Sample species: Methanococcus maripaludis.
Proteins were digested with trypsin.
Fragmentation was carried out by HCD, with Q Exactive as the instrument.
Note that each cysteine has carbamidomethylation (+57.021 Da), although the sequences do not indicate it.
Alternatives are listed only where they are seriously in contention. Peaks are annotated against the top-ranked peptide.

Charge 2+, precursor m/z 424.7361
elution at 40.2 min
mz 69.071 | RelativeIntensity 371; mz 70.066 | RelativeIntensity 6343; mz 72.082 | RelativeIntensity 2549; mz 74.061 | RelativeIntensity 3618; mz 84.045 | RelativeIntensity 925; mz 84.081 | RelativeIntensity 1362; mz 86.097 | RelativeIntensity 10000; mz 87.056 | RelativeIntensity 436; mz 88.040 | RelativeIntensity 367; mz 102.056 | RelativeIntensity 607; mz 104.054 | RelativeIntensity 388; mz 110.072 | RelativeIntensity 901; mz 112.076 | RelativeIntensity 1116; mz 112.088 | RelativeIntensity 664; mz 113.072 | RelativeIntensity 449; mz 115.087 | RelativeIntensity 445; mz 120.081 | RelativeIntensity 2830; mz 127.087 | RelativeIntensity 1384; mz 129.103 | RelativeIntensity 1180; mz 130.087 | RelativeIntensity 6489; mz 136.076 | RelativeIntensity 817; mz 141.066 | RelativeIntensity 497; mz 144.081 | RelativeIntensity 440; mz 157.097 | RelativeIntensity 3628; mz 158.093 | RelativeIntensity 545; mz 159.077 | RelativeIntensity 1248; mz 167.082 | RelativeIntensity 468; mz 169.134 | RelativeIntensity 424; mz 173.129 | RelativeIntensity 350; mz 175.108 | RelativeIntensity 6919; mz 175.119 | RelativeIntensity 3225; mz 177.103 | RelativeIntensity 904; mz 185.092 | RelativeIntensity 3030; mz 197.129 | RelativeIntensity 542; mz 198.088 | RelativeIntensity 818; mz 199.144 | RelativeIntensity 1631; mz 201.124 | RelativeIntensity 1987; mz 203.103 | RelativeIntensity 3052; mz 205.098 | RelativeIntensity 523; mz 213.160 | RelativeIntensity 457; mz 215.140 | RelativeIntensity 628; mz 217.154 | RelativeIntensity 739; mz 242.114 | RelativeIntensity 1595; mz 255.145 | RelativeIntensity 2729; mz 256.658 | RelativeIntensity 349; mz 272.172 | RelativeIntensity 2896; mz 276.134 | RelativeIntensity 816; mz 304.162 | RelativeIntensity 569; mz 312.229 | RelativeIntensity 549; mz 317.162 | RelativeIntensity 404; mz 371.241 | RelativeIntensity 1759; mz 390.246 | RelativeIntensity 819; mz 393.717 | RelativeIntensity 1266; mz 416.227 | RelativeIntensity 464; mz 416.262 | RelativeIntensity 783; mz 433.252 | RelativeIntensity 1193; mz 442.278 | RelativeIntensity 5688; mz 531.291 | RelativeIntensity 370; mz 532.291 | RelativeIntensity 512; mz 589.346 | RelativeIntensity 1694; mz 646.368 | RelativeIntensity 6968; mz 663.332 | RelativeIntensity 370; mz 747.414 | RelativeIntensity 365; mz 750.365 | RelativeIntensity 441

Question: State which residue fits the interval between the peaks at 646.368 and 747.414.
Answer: Gap of 101.046 observed, consistent with residue mass 101.048 for threonine (T).

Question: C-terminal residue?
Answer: Residue: arginine (R).

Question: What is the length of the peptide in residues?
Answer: It contains 8 residues.

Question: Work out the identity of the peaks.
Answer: y1 175.12, y2 272.17, y3 371.24, y4 442.28, y5 589.35, y6 646.37, y7 747.41, b2 203.10, y1-NH3 158.09, y2-NH3 255.15, b2-H2O 185.09, b3-H2O 242.11, a1 74.06, a2 175.11, int. TG-H2O 141.07, int. TG 159.08, int. VP-CO 169.13, int. GF-CO 177.10, int. VP 197.13, int. GF 205.10, int. GFA 276.13, P immonium 70.07, V immonium 72.08, R-NH3 immonium 112.09, F immonium 120.08

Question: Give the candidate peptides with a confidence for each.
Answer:
* TTGFAVPR (99%)

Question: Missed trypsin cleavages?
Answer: Count: 0.

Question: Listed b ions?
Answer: b2.

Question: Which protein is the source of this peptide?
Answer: L-lysine 2,3-aminomutase (ablA, Q6LYX4), residues 330 to 337.

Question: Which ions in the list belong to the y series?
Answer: y1, y2, y3, y4, y5, y6 and y7.